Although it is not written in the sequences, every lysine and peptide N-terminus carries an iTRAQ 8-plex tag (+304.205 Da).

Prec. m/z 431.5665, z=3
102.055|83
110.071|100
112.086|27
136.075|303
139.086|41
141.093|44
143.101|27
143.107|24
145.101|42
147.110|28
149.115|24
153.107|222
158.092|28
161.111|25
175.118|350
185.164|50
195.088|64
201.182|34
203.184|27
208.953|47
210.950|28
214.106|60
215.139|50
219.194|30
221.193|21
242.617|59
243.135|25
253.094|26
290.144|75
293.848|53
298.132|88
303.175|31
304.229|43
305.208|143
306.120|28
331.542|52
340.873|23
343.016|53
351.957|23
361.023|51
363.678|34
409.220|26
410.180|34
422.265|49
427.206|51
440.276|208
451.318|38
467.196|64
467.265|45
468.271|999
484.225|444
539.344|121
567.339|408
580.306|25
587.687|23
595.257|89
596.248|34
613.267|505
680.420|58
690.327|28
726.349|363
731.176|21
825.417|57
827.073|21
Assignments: y1 = 175.118, y2 = 290.144, y3 = 427.206, y3^2+ = 214.106, y4 = 484.225, y4^2+ = 242.617, y5 = 613.267, y6 = 726.349, y6^2+ = 363.678, y7 = 825.417, b1 = 468.271, b2 = 567.339, b3 = 680.420, y1-NH3 = 158.092, y3-NH3 = 410.180, y4-NH3 = 467.196, y5-H2O = 595.257, y5-NH3 = 596.248, y5-H2O^2+ = 298.132, a1 = 440.276, a2 = 539.344, int(GH) = 195.088, int(LE-CO) = 215.139, int(LE) = 243.135, int(HD) = 253.094, E immonium = 102.055, H immonium = 110.071, R-NH3 immonium = 112.086, Y immonium = 136.075
Top candidate: YVLEGHDR
Chance of being right: 99%
Could also be: -
Mods: only the fixed ones
Molecular formula: C50[13C]7H89N16[15N]O17
Mass error: -3.9 ppm
Intensity explained: 76%
Backbone bonds with an ion: 7 of 7
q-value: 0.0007

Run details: Sample from Phaeodactylum tricornutum. Experimental condition: material: cells. Protease: trypsin. Data were collected on LTQ Orbitrap Velos.